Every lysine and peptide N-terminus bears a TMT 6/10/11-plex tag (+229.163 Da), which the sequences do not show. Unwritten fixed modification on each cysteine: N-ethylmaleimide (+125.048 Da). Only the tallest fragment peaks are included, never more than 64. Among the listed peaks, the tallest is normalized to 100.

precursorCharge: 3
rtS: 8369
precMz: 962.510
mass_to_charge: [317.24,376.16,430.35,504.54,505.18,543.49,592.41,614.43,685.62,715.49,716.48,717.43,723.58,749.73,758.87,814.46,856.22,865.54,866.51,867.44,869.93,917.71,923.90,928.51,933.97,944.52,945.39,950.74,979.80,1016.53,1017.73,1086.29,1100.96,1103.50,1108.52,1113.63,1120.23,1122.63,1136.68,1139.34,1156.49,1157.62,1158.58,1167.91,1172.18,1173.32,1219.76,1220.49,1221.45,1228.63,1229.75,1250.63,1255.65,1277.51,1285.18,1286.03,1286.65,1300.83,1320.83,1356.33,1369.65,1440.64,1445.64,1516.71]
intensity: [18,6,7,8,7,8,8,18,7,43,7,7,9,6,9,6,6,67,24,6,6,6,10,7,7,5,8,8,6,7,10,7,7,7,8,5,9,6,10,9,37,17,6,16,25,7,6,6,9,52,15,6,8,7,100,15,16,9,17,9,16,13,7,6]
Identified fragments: 317.24: y3 +AAR, 430.35: y4 +I, 543.49: y5 +L, 814.46: y8 +EAA, 928.51: y9 +N, 1156.49: y10 +C, 1255.65: y11 +V, 1369.65: y12 +N, 1440.64: y13 +A, 1086.29: y21^2, 715.49: b5, 1016.53: b8 +PGF, 1103.50: b9 +S, 723.58: b13^2, 1516.71: b14 +A, 758.87: b14^2, 865.54: b16^2 +NV, 1172.18: b21^2, 1228.63: b22^2 +L, 1285.18: b23^2 +I, 1320.83: b24^2 +A, 1356.33: b25^2 +A, 1219.76: b22-18^2, 614.43: y6 or b4, 1136.68: y22^2 or b20^2, 716.48: b5 13C, 1157.62: y10 13C
First choice: LASLTPGFSGADVANVCNEAALIAAR
Posterior probability: 99%
Modifications: only the fixed ones
Molecular formula: C123[13C]4H206N33[15N]O40S
Calculated monoisotopic mass: 2884.4956 Da
Backbone bonds with an ion: 14 of 25
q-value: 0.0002
Source protein: Mitochondrial inner membrane m-AAA protease component AFG3L2 (Afg3l2, Q8JZQ2)
Precursor neutral mass: 2884.508 Da
Order taken from the database: L1-T5, P6-F8, G10-V13, E19-A21

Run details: Source species: Mus musculus. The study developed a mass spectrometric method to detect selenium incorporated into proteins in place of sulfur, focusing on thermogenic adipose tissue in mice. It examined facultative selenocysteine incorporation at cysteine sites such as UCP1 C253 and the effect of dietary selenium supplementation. Protease used: trypsin. Acquisition: CID on LTQ Orbitrap Velos. Fragment m/z values are accurate only to about 0.5.